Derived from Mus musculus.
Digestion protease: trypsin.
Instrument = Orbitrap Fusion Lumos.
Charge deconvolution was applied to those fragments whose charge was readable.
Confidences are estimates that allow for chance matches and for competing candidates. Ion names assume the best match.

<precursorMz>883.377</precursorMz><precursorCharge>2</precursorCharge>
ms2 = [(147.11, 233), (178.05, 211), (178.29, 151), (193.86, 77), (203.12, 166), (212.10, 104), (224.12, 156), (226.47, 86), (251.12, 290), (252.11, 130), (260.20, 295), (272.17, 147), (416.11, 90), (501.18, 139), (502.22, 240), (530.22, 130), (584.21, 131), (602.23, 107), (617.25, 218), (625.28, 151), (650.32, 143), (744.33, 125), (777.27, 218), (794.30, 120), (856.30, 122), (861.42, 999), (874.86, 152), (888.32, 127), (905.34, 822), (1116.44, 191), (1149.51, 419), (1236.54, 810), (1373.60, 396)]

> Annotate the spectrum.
{"147.11": "y1", "260.20": "y2", "650.32": "y5", "861.42": "y7", "1149.51": "y9", "1236.54": "y10", "1373.60": "y11", "744.33": "y12 2+", "530.22": "b4", "617.25": "b5", "777.27": "b6", "905.34": "b7", "1116.44": "b9", "888.32": "b7-NH3", "251.12": "a2", "502.22": "a4", "874.86": "precursor-NH3 2+", "212.10": "int PN", "224.12": "int NH-CO", "252.11": "int NH", "501.18": "int PNC(+57.02)E", "602.23": "int PNC(+57.02)ET"}

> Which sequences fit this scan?
FMNHSC(+57.02)QPNC(+57.02)ETLK - 99%

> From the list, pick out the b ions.
b4, b5, b6, b7 and b9.